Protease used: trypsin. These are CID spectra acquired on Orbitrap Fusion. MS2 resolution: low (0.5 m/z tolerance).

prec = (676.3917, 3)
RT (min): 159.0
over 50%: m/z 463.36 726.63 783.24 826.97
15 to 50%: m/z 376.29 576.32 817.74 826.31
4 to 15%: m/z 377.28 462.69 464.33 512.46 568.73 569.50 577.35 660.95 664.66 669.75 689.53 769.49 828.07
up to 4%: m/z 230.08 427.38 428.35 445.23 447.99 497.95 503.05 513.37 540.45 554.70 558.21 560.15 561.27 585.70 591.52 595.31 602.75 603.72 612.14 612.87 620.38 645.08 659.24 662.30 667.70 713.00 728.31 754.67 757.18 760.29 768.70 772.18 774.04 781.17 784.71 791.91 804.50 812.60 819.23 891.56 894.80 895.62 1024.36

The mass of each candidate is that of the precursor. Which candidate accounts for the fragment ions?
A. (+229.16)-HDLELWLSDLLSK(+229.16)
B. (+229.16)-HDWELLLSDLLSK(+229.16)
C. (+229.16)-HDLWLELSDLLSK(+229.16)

Answer: C, (+229.16)-HDLWLELSDLLSK(+229.16).

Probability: 99%
Annotation: 376.29: y(1) | 463.36: y(2) | 576.32: y(3) | 689.53: y(4) | 891.56: y(6) | 447.99: b(5)^2 | 512.46: b(6)^2 | 568.73: b(7)^2 | 726.63: b(10)^2 | 783.24: b(11)^2 | 826.31: b(12)^2 | 660.95: b(9)-18^2 | 817.74: b(12)-18^2 | 377.28: y(1) M+1 | 464.33: y(2) M+1